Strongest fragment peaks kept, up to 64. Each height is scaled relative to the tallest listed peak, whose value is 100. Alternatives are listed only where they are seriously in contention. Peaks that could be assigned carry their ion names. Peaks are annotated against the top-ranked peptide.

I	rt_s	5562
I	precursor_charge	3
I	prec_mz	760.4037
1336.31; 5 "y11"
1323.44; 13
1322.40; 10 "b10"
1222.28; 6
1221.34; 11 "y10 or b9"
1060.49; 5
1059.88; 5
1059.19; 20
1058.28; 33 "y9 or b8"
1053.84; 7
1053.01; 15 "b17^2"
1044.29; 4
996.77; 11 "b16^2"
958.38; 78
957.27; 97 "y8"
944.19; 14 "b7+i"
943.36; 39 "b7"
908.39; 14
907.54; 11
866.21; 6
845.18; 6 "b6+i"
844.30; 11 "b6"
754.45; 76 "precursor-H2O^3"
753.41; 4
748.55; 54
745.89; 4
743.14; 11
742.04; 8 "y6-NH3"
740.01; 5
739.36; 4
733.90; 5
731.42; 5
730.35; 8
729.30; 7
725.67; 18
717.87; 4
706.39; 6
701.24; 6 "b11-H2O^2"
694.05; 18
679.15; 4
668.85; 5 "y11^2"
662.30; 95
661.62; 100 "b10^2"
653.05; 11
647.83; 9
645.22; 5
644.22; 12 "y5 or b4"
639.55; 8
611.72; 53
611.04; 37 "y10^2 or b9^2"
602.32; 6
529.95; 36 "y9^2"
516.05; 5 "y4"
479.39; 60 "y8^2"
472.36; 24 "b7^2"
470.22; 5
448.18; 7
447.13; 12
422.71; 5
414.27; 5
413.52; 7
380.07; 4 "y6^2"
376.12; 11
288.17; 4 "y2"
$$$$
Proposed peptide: [TMT6plex]-IDSVSLVDYTPTDQDLLR
Estimated probability: 0.99
Also possible: -
Calculated monoisotopic mass: 2278.1895 Da
Explained intensity: 53%
Backbone bonds with an ion: 8 of 17
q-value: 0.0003
Neutral mass: 2278.189 Da

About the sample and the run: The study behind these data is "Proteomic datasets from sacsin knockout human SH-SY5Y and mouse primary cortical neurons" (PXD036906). Source species: Mus musculus. Digestion: trypsin. Note that fragmentation was by CID. Low-resolution MS/MS; allow 0.5 m/z on fragment masses.